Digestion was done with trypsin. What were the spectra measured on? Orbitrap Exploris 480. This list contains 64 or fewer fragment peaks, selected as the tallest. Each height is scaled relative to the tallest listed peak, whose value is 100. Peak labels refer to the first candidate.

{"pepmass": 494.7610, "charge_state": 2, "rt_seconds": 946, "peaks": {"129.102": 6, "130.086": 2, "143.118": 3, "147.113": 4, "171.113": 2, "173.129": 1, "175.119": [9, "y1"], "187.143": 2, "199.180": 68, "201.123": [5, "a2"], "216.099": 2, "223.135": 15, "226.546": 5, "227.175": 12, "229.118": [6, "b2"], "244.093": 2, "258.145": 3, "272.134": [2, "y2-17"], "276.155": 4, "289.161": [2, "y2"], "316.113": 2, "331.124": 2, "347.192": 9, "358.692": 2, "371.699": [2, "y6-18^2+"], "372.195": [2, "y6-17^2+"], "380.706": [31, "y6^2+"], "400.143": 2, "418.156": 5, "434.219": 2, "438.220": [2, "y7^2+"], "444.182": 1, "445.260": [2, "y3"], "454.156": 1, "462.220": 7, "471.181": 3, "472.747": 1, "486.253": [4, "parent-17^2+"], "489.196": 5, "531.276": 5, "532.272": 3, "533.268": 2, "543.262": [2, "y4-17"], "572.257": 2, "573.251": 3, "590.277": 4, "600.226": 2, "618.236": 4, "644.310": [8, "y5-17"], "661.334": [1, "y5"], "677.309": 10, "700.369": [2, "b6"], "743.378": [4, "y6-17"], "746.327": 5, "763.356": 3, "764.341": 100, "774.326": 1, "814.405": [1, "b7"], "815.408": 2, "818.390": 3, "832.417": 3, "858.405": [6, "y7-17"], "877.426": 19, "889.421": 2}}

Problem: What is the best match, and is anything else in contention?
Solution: LDVTDRNR - firm

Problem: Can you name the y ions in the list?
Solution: y1, y2, y3, y5, y6 and y7.

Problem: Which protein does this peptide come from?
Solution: Ketoreductase domain-containing protein (Ferpe_0221, H9UA29), residues 52 to 59.

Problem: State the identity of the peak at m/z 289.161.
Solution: It is y2 at m/z 289.161: the last 2 residues (NR), charge 1+.

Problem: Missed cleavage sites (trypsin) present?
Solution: 1, after R6.